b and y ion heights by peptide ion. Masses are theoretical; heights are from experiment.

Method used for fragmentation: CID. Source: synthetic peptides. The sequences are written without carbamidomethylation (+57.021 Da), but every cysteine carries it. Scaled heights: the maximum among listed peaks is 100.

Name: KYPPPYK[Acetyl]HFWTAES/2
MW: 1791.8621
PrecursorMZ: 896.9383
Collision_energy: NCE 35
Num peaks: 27
292.166 1 b2
389.218 1 b3
407.177 3 y4
458.750 1 b7++
527.279 2 b8++
593.257 4 y5
600.814 2 b9++
654.306 2 y10++
693.853 6 b10++
702.833 3 y11++
740.325 4 y6
744.377 6 b11++
746.387 3 b6
751.359 100 y12++
779.896 18 b12++
832.891 28 y13++
844.417 41 b13++
877.384 8 y7
916.493 3 b7
1047.489 2 y8
1053.552 3 b8
1200.620 6 b9
1307.605 3 y10
1386.699 4 b10
1404.658 7 y11
1501.711 19 y12
1664.774 1 y13

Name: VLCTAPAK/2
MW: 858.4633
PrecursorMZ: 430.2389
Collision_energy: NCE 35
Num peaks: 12
213.160 41 b2
315.203 13 y3
324.163 29 y6++
373.190 18 b3
380.705 14 y7++
386.240 8 y4
474.238 2 b4
487.287 29 y5
545.275 4 b5
647.318 100 y6
713.365 1 b7
760.402 7 y7

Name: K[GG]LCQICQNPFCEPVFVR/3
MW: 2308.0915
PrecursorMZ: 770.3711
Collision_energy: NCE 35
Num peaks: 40
260.666 2 y4++
274.187 4 y2
309.192 2 y5++
356.229 8 b2
373.713 3 y6++
421.256 11 y3
453.729 4 y7++
459.220 4 b6++
516.260 11 b3
520.324 2 y4
523.250 5 b7++
527.263 3 y8++
575.789 100 y9++
580.271 21 b8++
617.377 58 y5
632.811 28 y10++
644.318 11 b4
696.840 15 y11++
702.332 22 b10++
746.420 36 y6
757.403 29 b5
782.347 13 b11++
833.397 14 y13++
846.868 30 b12++
895.395 4 b13++
897.427 8 y14++
906.450 58 y7
917.433 15 b6
944.929 10 b14++
977.442 13 y15++
1018.463 8 b15++
1033.984 6 y16++
1045.492 12 b7
1053.519 14 y8
1067.997 13 b16++
1150.571 44 y9
1159.535 30 b8
1264.614 7 y10
1392.673 3 y11
1403.656 2 b10

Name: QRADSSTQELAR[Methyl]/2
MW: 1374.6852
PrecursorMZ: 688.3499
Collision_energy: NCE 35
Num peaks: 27
260.172 1 y2
285.167 4 b2
323.151 4 b6++
356.204 11 b3
373.256 16 y3
373.675 6 b7++
437.704 10 b8++
453.238 16 y8++
471.231 67 b4
502.298 22 y4
510.751 3 y9++
546.270 2 y10++
558.263 16 b5
594.286 16 b11++
624.321 86 y11++
630.357 18 y5
645.295 14 b6
731.405 17 y6
818.437 19 y7
874.401 1 b8
905.469 100 y8
1003.444 19 b9
1020.496 21 y9
1091.533 29 y10
1116.528 12 b10
1187.565 33 b11
1247.634 1 y11

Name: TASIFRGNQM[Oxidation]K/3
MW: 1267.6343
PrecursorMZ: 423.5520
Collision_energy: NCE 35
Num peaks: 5
173.092 9 b2
448.724 5 y7++
505.266 5 y8++
548.782 100 y9++
584.301 4 y10++

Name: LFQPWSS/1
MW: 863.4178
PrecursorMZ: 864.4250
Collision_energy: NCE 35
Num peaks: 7
379.161 2 y3
389.218 5 b3
476.214 100 y4
486.271 1 b4
604.273 16 y5
672.350 20 b5
759.382 41 b6

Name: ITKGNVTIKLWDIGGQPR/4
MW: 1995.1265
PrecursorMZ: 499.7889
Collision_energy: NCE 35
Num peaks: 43
175.119 5 y1
200.619 1 y3++
200.631 12 b4++
215.139 6 b2
229.130 16 y4++
257.653 17 b5++
272.172 16 y2
314.182 17 y6++
319.203 2 b9+++
343.234 9 b3
356.897 7 b10+++
357.711 3 b7++
371.696 7 y7++
390.552 2 y10+++
400.255 9 b4
414.253 5 b8++
418.924 8 b11+++
428.247 3 y11+++
457.252 47 y4
461.930 8 y12+++
464.735 16 y8++
478.300 13 b9++
514.298 100 b5
521.277 9 y9++
532.967 1 y14+++
532.975 2 b15+++
534.842 25 b10++
551.974 7 y15+++
575.661 11 b16+++
585.325 16 y10++
594.672 12 y16+++
608.012 2 b17+++
613.367 5 b6
627.357 26 y6
627.882 63 b11++
685.396 78 b12++
692.391 12 y12++
714.414 11 b7
741.938 13 b13++
742.384 24 y7
770.448 10 b14++
798.959 2 b15++
827.499 2 b8

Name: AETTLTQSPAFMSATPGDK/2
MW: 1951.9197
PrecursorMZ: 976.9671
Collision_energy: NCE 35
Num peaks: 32
319.161 1 y3
403.182 1 b4
416.214 52 y4
516.266 9 b5
517.262 20 y5
588.299 5 y6
604.784 1 y12++
617.314 7 b6
668.814 3 y13++
675.331 24 y7
719.338 2 y14++
745.373 11 b7
775.880 2 y15++
806.371 16 y8
826.403 6 y16++
832.405 22 b8
876.927 8 y17++
941.449 2 y18++
953.440 11 y9
1000.495 4 b10
1024.477 3 y10
1121.530 100 y11
1147.563 6 b11
1208.562 90 y12
1278.604 11 b12
1336.620 30 y13
1365.635 4 b13
1436.673 13 b14
1437.668 62 y14
1537.720 41 b15
1550.752 5 y15
1806.821 3 b18

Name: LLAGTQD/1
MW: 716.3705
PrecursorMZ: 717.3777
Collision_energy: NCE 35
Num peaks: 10
227.175 3 b2
262.103 14 y2
298.213 5 b3
355.234 4 b4
363.151 15 y3
420.173 22 y4
456.282 38 b5
491.210 100 y5
584.340 61 b6
604.294 13 y6

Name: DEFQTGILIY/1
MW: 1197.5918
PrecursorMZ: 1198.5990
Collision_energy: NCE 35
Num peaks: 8
621.251 2 b5
678.273 2 b6
679.403 3 y6
791.357 17 b7
807.461 1 y7
904.441 37 b8
954.529 2 y8
1017.525 100 b9